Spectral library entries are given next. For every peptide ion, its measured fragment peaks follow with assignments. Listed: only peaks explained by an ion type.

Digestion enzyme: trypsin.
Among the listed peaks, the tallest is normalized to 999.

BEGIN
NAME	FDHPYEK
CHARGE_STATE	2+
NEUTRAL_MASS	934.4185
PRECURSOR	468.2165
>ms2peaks
102.055,113 = imm E
110.072,999 = imm H
120.081,752 = imm F
129.102,934 = y1-H2O
130.086,503 = y1-NH3
136.076,130 = imm Y
147.113,459 = y1
225.098,60 = internal DH-CO
233.128,149 = internal PY-CO
235.107,149 = a2
235.120,205 = internal HP
253.093,208 = internal DH
258.144,305 = y2-H2O
261.123,191 = internal PY
263.102,117 = b2
276.155,282 = y2
337.169,265 = y5^2
372.166,42 = a3
382.150,256 = b3-H2O
390.164,302 = internal PYE
394.682,64 = y6^2
400.162,434 = b3
439.218,231 = y3
459.211,57 = p-H2O^2
518.260,118 = y4-H2O
527.223,115 = internal HPYE
536.271,947 = y4
655.319,292 = y5-H2O
660.277,113 = b5
673.330,148 = y5
788.356,137 = y6
END
Reliability: 99%

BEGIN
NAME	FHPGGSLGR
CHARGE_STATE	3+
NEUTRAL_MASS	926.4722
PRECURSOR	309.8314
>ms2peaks
110.071,260 = imm H
112.087,40 = imm R-NH3
120.081,190 = imm F
155.081,48 = internal PG
158.092,118 = y1-NH3
173.128,317 = internal SL-CO
175.119,200 = y1
201.123,39 = internal SL
212.102,57 = internal PGG
215.114,137 = y2-NH3
232.140,999 = y2
235.119,41 = internal HP
257.139,131 = a2
285.134,608 = b2
299.134,94 = internal PGGS
313.174,30 = y7-H2O^2
345.224,284 = y3
432.256,47 = y4
496.230,67 = b5
528.289,59 = y6-H2O
546.300,53 = y6
565.251,67 = b6-H2O
583.262,56 = b6
END
Reliability: 99%

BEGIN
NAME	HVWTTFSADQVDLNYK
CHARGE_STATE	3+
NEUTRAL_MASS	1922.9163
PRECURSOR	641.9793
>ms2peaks
101.071,124 = imm Q
110.072,207 = imm H
120.081,999 = imm F
129.102,135 = y1-H2O
130.086,113 = y1-NH3
131.081,139 = internal SA-CO
136.076,170 = imm Y
147.113,227 = y1
159.076,151 = internal SA
187.071,101 = internal AD
200.139,175 = internal QV-CO
201.124,97 = internal DL-CO
209.139,360 = a2
228.134,144 = internal QV
229.118,133 = internal DL
237.134,515 = b2
244.092,207 = internal DQ
274.103,174 = internal SAD
304.152,51 = b5-H2O^2
310.176,363 = y2
315.129,56 = internal ADQ
343.161,283 = internal DQV
407.193,160 = y3-NH3
421.203,147 = b7-H2O^2
423.213,142 = b3
424.219,335 = y3
430.209,54 = b7^2
431.226,107 = y7-H2O^2
489.231,51 = y8-NH3^2
506.251,122 = b4-H2O
524.261,182 = b4
537.302,305 = y4
607.299,363 = b5-H2O
625.309,338 = b5
652.328,800 = y5
744.381,52 = a6
751.396,566 = y6
754.369,207 = b6-H2O
772.377,236 = b6
841.395,320 = b7-H2O
859.409,117 = b7
862.432,268 = y7-NH3
879.455,115 = y7
912.434,104 = b8-H2O
994.477,216 = y8
1045.472,60 = b9
1065.515,56 = y9
1152.547,58 = y10
1173.524,59 = b10
END
Reliability: 99%

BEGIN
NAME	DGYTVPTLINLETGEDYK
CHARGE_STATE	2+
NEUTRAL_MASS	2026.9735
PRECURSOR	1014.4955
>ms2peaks
129.102,40 = y1-H2O
136.075,405 = imm Y
147.112,33 = y1
171.112,28 = internal PT-CO
173.128,48 = internal TV-CO
181.097,38 = internal PT-H2O
183.113,37 = internal TV-H2O
193.097,34 = internal GY-CO
199.107,56 = internal PT
201.123,33 = internal TV
221.092,31 = internal GY
228.134,27 = internal IN
247.107,106 = internal YT-H2O
265.117,47 = internal YT
294.181,70 = internal PTL-H2O
304.128,83 = internal GYT-H2O
308.124,43 = a3
310.175,88 = y2
312.191,92 = internal PTL
322.139,30 = internal GYT
336.118,201 = b3
419.155,999 = b4-H2O
425.203,34 = y3
425.275,54 = internal PTLI
437.166,253 = b4
508.240,52 = a5
518.223,296 = b5-H2O
536.234,46 = b5
539.318,54 = internal PTLIN
611.266,80 = y5
652.401,60 = internal PTLINL
712.313,188 = y6
746.878,106 = y13^2
841.356,135 = y7
954.439,90 = y8
1068.477,270 = y9
1181.566,175 = y10
1294.651,70 = y11
1395.703,53 = y12
1474.737,83 = b14
1475.733,92 = y13-NH3
1492.749,970 = y13
1591.809,40 = y14
END
Reliability: 99%